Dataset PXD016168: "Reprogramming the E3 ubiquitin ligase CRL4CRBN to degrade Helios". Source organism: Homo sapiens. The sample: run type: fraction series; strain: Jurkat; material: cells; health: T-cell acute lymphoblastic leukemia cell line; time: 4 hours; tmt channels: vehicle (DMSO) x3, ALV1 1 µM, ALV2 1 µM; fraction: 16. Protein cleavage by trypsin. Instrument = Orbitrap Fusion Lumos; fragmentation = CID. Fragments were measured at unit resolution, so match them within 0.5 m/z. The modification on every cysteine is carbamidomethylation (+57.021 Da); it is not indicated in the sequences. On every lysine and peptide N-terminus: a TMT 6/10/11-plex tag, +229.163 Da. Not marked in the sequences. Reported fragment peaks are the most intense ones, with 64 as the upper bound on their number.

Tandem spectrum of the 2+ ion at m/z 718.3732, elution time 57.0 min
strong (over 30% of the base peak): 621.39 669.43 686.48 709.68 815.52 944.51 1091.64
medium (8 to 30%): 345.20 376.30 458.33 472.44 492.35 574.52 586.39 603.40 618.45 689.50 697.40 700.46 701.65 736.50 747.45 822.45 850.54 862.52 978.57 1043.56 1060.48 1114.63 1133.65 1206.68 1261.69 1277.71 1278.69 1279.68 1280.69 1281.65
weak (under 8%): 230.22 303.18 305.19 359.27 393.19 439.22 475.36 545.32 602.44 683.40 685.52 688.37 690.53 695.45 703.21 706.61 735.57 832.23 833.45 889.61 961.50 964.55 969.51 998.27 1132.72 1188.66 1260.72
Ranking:
  DLQNDEVAFR	confident, 99%
Monoisotopic mass: 1434.7306 Da
Explained intensity: 54%
Backbone bonds with an ion: 9 of 9
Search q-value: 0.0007
From protein: Small ribosomal subunit protein eS1 (RPS3A, P61247)
Residues: 73-82
Termini: one end was not made by the enzyme
Annotation:
m/z 305.19: y2-NH3
m/z 345.20: b1
m/z 376.30: y3-NH3
m/z 393.19: y3
m/z 458.33: b2
m/z 475.36: y4-NH3
m/z 492.35: y4
m/z 586.39: b3
m/z 603.40: y5-H2O
m/z 621.39: y5
m/z 683.40: b4-NH3
m/z 700.46: b4
m/z 701.65: b4 13C
m/z 709.68: precursor-H2O++
m/z 736.50: y6
m/z 815.52: b5
m/z 833.45: y7-NH3
m/z 850.54: y7
m/z 944.51: b6
m/z 961.50: y8-NH3
m/z 978.57: y8
m/z 1043.56: b7
m/z 1091.64: y9
m/z 1114.63: b8
m/z 1261.69: b9